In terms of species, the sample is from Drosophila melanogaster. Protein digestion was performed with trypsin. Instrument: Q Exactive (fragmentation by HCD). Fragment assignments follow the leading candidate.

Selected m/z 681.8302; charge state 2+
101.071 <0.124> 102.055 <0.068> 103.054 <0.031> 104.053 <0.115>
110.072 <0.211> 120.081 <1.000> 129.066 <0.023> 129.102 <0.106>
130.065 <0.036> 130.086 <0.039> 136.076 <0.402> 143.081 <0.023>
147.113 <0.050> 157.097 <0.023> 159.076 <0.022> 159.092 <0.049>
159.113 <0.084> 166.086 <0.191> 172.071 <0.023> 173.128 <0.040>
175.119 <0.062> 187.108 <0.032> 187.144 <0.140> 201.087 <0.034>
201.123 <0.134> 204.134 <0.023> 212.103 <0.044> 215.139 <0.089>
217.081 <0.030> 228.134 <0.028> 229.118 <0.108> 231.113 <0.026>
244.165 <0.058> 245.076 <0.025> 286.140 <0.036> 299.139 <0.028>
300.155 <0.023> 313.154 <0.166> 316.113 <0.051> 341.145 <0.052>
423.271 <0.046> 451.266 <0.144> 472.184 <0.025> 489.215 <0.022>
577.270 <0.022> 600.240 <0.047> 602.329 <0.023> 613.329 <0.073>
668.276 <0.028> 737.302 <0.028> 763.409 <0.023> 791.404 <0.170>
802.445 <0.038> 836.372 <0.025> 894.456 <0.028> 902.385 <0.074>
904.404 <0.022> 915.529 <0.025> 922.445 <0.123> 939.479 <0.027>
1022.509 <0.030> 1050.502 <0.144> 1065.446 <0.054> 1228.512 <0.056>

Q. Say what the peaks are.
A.
ion	m/z
y1 +F	166.09
y2 +F	313.15
b2 +TI	215.14
b4 +VH	451.27
b7 +PNE	791.40
b8 +M	922.45
b9 +Q	1050.50
a2	187.14
a4	423.27
a7	763.41
a8	894.46
a9	1022.51
int(PN)	212.10
int(PNE)	341.15
int(PNEM)	472.18
int(PNEMQ)	600.24
Q immonium	101.07
E immonium	102.06
M immonium	104.05
H immonium	110.07
F immonium	120.08

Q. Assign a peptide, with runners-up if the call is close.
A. TIVHPNEMQFF
Conf.: 99%

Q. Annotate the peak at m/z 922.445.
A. The peak at m/z 922.445 is b8: the first 8 residues (TIVHPNEM), charge 1+.